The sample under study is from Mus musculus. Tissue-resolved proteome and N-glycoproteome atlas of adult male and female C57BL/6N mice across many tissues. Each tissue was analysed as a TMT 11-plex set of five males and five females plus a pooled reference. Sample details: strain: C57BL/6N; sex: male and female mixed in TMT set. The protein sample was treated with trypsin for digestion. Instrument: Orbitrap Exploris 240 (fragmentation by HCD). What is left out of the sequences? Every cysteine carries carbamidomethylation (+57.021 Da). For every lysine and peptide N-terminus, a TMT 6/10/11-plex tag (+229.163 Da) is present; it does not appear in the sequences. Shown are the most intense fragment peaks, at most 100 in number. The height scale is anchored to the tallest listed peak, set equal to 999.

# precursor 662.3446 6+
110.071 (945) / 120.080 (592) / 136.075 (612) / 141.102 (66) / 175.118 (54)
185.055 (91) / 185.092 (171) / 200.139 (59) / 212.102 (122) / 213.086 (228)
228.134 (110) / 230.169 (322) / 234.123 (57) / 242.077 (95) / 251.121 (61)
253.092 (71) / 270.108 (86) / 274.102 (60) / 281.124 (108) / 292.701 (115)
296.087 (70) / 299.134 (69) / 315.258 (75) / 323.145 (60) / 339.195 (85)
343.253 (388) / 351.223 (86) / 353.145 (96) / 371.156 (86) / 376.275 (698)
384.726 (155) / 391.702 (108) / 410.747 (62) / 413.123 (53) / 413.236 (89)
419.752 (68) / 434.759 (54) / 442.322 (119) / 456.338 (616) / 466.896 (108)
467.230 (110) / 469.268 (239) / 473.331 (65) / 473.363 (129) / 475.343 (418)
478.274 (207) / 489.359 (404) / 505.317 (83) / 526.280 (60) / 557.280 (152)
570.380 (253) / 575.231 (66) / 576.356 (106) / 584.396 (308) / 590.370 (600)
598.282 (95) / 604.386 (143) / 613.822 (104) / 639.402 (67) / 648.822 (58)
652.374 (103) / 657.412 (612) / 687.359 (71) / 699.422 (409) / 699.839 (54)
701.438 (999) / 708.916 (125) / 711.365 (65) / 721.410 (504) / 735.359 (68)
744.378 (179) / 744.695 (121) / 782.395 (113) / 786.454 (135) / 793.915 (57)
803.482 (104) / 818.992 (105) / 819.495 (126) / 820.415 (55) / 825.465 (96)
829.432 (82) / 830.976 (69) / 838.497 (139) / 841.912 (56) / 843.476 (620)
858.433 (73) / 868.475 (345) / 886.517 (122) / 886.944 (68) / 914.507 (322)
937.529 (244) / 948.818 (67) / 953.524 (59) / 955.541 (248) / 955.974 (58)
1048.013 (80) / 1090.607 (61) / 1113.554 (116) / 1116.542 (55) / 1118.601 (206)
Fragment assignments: 376.28 -> y1; 489.36 -> y2; 604.39 -> y3; 701.44 -> y4; 351.22 -> y4(2+); 838.50 -> y5; 419.75 -> y5(2+); 953.52 -> y6; 1113.55 -> y7; 557.28 -> y7(2+); 613.82 -> y8(2+); 687.36 -> y9(2+); 744.38 -> y10(2+); 793.92 -> y11(2+); 829.43 -> y12(2+); 886.94 -> y13(2+); 1048.01 -> y16(2+); 1116.54 -> y17(2+); 744.70 -> y17(3+); 782.40 -> y18(3+); 343.25 -> b1; 456.34 -> b2; 584.40 -> b3; 699.42 -> b4; 786.45 -> b5; 843.48 -> b6; 914.51 -> b7; 410.75 -> y5-H2O(2+); 825.47 -> b6-H2O; 315.26 -> a1; 886.52 -> a7; 185.09 -> PD-CO internal; 200.14 -> LN-CO internal; 213.09 -> PD internal; 228.13 -> LN internal; 253.09 -> HD internal; 270.11 -> PDG internal; 274.10 -> DGT internal; 323.15 -> HGQ internal; 371.16 -> PDGT internal; 413.12 -> CDH internal; 478.27 -> NIIH internal; 598.28 -> PDGTLN internal; 110.07 -> H immonium; 120.08 -> F immonium; 230.17 -> intact tag
Likeliest peptide: LLQDSGAPDGTLNIIHGQHDAVNFICDHPDIK - high
Mods: only the fixed ones
Elemental formula: C168[13C]8H276N46[15N]2O54S
Error: -0.4 ppm
Explained intensity: 56%
Order not shown by the fragments: P8-I14, G17-H19